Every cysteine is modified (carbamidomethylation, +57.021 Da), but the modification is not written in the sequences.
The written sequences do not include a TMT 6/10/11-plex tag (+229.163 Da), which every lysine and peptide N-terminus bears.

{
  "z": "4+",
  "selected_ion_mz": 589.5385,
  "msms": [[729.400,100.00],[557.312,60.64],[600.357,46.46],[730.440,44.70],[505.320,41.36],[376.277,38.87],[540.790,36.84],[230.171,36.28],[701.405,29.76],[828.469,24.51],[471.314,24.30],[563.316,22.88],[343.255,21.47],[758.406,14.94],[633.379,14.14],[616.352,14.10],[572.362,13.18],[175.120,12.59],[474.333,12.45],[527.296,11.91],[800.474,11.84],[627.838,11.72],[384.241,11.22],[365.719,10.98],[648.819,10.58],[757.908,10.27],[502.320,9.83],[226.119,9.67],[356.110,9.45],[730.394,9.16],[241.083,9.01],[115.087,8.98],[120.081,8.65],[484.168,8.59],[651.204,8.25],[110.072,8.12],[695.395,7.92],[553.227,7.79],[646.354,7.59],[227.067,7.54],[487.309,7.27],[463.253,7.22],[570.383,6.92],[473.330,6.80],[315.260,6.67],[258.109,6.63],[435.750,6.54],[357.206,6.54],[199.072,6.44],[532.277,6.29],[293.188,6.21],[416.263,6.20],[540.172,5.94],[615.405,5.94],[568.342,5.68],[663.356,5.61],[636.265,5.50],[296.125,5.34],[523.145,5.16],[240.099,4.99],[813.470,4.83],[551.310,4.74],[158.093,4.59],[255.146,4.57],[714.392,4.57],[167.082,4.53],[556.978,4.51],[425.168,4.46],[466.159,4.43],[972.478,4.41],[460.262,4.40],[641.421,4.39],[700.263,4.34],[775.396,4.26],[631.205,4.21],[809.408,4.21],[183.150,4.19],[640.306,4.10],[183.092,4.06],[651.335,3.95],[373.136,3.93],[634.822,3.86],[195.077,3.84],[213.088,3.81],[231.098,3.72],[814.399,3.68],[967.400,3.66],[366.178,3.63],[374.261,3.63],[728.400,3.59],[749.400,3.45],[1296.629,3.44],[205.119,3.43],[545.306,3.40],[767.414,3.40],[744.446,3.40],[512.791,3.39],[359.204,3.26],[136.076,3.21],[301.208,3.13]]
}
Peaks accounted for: 230.171 whole tag, 315.260 a1, 343.255 b1, 357.206 y4-NH3++, 365.719 y4++, 376.277 y1, 471.314 b2, 487.309 y2-H2O, 505.320 y2, 523.145 internal PS[Phospho]EE, 572.362 a3, 600.357 b3, 616.352 y3-NH3, 633.379 y3, 651.204 internal PS[Phospho]EEQ, 701.405 a4, 729.400 b4, 730.394 b4 isotope, 800.474 a5, 813.470 y5-CH4SO, 828.469 b5
Proposed sequence: LQEEVPS[Phospho]EEQM[Oxidation]PQEK (very strong)
Modified residues: phosphorylation on S7 and oxidation on M11; Chemical formula: C91[13C]8H162N21[15N]2O38PS; Theoretical neutral mass: 2354.1119 Da; Matched intensity: 44%; Bond coverage: 9 of 14; Order not shown by the fragments: P6-M11

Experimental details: The sample analysed here came from Mus musculus. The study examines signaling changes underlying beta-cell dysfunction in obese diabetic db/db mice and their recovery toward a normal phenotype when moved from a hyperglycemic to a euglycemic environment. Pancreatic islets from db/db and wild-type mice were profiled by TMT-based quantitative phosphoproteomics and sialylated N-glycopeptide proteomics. Recorded for this sample: strain: C57BL/6J; material: pancreatic islets.